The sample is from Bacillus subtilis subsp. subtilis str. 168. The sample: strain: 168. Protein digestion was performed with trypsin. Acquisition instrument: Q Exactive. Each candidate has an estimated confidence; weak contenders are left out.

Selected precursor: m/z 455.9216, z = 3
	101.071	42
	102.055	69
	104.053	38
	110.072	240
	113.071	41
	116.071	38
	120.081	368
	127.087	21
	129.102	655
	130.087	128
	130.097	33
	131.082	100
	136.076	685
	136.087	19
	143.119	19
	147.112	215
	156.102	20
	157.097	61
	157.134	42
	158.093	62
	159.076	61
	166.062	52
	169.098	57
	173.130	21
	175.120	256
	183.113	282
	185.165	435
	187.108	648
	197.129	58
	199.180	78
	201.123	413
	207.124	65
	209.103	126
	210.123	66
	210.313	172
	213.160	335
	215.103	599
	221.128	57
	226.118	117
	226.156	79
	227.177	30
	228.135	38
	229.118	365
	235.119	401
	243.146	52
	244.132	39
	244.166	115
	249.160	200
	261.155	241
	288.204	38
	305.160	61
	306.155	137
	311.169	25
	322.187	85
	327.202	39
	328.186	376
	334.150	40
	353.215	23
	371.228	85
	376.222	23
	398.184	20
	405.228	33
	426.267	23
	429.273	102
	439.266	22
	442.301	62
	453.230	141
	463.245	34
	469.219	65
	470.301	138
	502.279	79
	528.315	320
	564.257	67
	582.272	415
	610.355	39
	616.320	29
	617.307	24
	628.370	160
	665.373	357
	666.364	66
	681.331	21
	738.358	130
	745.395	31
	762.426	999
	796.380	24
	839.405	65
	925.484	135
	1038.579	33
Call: IDVIYPHAPVNK
Estimated probability: 0.99
Chemical formula: C64H100N16O17; Calculated monoisotopic mass: 1364.7452 Da; Bond coverage: 8 of 11; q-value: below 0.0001; Measured neutral mass: 1364.743 Da; Residues the ladder does not order: I1-D2, A8-V10
Fragment ions: 110.072 = Imm-H; 129.102 = y1-H2O+; 130.087 = y1-NH3+; 131.082 = y2++; 136.076 = Imm-Y; 147.112 = y1+; 201.123 = a2+; 229.118 = b2+; 243.146 = y2-H2O+; 244.132 = y2-NH3+; 261.155 = y2+; 306.155 = int PHA; 311.169 = int PVN; 328.186 = b3+; 376.222 = int VIY; 398.184 = int YPH; 405.228 = int HAPV; 439.266 = y4-H2O+; 463.245 = y8++; 469.219 = int YPHA; 502.279 = int PHAPV; 528.315 = y5+; 616.320 = int PHAPVN; 665.373 = y6+; 745.395 = y7-NH3+; 762.426 = y7+; 925.484 = y8+; 1038.579 = y9+